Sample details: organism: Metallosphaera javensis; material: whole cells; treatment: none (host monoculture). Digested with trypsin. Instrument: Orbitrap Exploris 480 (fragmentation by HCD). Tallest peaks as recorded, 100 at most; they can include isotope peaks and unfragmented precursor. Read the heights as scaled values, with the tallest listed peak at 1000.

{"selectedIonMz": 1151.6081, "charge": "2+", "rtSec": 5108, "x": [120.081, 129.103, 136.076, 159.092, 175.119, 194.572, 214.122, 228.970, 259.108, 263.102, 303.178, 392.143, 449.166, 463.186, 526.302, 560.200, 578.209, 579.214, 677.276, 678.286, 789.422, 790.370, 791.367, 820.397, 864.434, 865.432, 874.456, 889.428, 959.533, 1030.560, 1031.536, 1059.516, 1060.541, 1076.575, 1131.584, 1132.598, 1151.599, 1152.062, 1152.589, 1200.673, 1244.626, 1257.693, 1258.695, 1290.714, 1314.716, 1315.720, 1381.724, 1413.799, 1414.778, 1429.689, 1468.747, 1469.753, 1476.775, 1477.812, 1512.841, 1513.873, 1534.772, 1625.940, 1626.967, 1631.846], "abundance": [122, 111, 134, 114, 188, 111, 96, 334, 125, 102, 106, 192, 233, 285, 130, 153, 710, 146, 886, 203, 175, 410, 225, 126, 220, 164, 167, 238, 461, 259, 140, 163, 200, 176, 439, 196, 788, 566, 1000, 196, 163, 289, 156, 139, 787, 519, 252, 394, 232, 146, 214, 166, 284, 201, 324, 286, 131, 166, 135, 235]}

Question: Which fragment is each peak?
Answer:
175.12,y1+
789.42,y8+
959.53,y10+
1030.56,y11+
1200.67,y13+
1257.69,y14+
1314.72,y15+
1413.80,y16+
1512.84,y17+
1625.94,y18+
392.14,b3+
463.19,b4+
578.21,b5+
677.28,b6+
790.37,b7+
889.43,b8+
259.11,b2-H2O+
560.20,b5-H2O+
263.10,internal-FD
449.17,internal-FDAD
120.08,imm F
579.21,b5+ iso1
791.37,b7+ iso1
1258.70,y14+ iso1
1315.72,y15+ iso1

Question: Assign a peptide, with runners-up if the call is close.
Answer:
- (+42.01)-SFDADVIVVGGGLAGLSAGITANR [almost certain]